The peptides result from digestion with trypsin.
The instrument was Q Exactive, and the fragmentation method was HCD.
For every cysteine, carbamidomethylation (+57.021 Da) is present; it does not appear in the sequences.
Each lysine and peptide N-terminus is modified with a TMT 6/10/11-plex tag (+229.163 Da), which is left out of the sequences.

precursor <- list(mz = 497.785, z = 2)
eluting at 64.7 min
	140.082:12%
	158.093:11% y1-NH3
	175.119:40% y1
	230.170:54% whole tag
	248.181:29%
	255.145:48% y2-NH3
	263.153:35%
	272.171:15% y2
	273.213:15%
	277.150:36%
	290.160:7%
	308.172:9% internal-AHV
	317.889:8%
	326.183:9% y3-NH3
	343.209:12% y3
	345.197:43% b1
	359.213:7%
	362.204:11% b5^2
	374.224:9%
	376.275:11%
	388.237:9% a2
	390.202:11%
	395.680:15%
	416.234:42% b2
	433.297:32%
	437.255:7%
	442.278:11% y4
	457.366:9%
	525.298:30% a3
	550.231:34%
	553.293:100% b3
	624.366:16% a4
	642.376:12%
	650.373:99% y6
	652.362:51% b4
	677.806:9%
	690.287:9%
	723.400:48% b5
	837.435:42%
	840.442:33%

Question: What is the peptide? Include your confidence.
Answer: DAHVAPR, 0.99

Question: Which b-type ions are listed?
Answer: b1, b2, b3, b4 and b5.

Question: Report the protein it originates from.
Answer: Ubiquitin carboxyl-terminal hydrolase 4 (USP4, Q13107), residues 367 to 373.

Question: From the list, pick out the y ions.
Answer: y1, y2, y3, y4 and y6.